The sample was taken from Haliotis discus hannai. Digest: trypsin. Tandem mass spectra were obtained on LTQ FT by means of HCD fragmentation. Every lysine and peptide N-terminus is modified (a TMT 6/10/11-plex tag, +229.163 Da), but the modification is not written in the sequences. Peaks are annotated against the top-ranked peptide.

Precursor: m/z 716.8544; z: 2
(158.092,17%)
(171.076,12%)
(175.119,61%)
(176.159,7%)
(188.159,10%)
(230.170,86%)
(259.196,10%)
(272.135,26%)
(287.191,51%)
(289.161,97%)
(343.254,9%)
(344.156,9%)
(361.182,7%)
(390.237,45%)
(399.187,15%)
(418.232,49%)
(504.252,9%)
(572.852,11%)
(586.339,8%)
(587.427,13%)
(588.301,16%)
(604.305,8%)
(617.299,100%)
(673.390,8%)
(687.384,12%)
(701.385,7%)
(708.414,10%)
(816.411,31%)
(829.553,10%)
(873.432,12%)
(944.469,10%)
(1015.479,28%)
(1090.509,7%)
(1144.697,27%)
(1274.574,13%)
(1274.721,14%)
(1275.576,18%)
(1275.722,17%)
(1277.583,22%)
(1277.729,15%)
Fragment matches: y1 +R at 175.119, y3 +GE at 361.182, y6 +GAQ at 617.299, y10 at 1015.479, b1 +G at 287.191, b2 +M at 418.232, b4 +P(ox)G at 588.301, b5 +L at 701.385, b6 +D at 816.411, b7 +G at 873.432, b8 +A at 944.469, y1-NH3 at 158.092, y3-NH3 at 344.156, a1 at 259.196, a2 at 390.237, a5 at 673.390, internal-P(ox)G at 171.076, internal-P(ox)GLD at 399.187, whole tag at 230.170
Proposed peptide: GMP(ox)GLDGAQGER
Confidence in the match: 0.99
Not ruled out: none close
PTMs: oxidation on P3
Calculated monoisotopic mass: 1431.6979 Da
Precursor error: -2.6 ppm
Cleavages seen: 9 of 11
Source protein: Type I collagen (A0A3G1ZIU1)
Location: 862-873
Precursor neutral mass: 1431.694 Da
Specificity: one end was not made by the enzyme
Order not fixed by the main ion series: P3-G4, G10-E11